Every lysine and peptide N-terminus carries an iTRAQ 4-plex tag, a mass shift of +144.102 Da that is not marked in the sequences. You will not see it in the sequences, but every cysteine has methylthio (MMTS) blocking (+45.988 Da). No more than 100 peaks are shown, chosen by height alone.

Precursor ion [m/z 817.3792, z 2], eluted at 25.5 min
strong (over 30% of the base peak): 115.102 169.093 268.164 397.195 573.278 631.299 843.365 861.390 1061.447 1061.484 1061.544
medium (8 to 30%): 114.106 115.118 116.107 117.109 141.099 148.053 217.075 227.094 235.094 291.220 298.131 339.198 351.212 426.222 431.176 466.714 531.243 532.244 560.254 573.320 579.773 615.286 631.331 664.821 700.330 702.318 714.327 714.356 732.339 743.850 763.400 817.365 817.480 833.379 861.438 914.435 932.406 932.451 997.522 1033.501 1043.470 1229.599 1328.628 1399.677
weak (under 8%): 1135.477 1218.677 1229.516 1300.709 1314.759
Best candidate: HDYATEAEPAVASE
How sure: almost certain, 99%
Chemical formula: C67[13C]3H104N17[15N]O27
Theoretical neutral mass: 1632.7389 Da
Precursor error: +3.0 ppm
Intensity explained: 55%
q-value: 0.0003
Protein: Mitochondrial pyruvate carrier 4 (MPC4, O49636)
Location: 95-108
Observed mass: 1632.744 Da
Stretches of unproven order: H1-D2
Explained peaks:
  235.094 y2
  573.278 y6
  702.318 y7
  397.195 b2
  560.254 b3
  631.299 b4
  732.339 b5
  861.390 b6
  932.406 b7
  466.714 b7++
  1061.484 b8
  531.243 b8++
  579.773 b9++
  615.286 b10++
  1328.628 b11
  664.821 b11++
  1399.677 b12
  700.330 b12++
  743.850 b13++
  714.327 b5-H2O
  843.365 b6-H2O
  1043.470 b8-H2O
  431.176 internal TEAE
  114.106 reporter
  115.102 reporter
  115.118 reporter
  116.107 reporter
  117.109 reporter

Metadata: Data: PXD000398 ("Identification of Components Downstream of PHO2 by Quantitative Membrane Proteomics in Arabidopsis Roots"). Biological source: Arabidopsis thaliana. Cleaved with trypsin. The instrument in this experiment was TripleTOF 5600.